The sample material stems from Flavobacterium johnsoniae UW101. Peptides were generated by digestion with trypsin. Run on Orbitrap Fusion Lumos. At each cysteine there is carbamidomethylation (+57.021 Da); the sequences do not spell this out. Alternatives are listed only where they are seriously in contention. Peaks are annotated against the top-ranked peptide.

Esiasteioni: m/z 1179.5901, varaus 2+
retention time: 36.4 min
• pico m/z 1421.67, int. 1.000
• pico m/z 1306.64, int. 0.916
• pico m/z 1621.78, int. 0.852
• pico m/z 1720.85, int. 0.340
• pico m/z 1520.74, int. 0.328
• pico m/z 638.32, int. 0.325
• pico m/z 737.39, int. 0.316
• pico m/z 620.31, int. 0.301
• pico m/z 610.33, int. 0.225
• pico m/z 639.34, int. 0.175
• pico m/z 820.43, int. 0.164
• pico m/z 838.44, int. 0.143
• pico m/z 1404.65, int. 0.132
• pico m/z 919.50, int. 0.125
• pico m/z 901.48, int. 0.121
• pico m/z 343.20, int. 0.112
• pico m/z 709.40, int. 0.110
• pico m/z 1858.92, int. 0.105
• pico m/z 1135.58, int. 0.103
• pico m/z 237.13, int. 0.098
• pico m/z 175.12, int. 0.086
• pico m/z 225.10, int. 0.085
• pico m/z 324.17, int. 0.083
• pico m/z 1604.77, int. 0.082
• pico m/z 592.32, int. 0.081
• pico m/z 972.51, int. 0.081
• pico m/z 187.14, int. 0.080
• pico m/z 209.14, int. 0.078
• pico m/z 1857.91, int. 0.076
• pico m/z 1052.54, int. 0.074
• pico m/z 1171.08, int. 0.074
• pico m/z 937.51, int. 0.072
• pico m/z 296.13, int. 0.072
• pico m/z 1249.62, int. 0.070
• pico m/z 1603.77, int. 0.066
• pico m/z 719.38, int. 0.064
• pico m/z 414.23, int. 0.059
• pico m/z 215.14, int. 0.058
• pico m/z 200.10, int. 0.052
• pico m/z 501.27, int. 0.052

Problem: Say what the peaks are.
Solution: y1 +R at 175.12; y5 at 639.34; y7 +YV at 901.48; y8 +A at 972.51; y9 +Y at 1135.58; y10 +N at 1249.62; y11 +G at 1306.64; y12 +N[Deamidated] at 1421.67; y13 +V at 1520.74; y14 +T at 1621.78; y15 +V at 1720.85; y16 +H at 1857.91; b2 +TL at 215.14; b3 +Q at 343.20; b4 +A at 414.23; b5 +S at 501.27; b6 +H at 638.32; b7 +V at 737.39; b8 +T at 838.44; b9 +V at 937.51; b10 +N[Deamidated] at 1052.54; y12-NH3 at 1404.65; y14-NH3 at 1604.77; b6-H2O at 620.31; b7-H2O at 719.38; b8-H2O at 820.43; b9-H2O at 919.50; a2 at 187.14; a6 at 610.33; a7 at 709.40; parent-NH3++ at 1171.08; QA internal at 200.10; HV-CO internal at 209.14; SH internal at 225.10; HV internal at 237.13; ASH internal at 296.13; SHV internal at 324.17; y16 isotope at 1858.92

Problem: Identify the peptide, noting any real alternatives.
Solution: TLQASHVTVN[Deamidated]GNYAYVSYITR, probability 99%

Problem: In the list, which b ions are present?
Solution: b2, b3, b4, b5, b6, b7, b8, b9 and b10.

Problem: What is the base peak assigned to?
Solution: For m/z 1421.67, the assignment is y12: the last 12 residues (NGNYAYVSYITR), charge 1+.

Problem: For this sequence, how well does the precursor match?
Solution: By calculation the m/z is 1179.5899, which means an error of +0.2 ppm.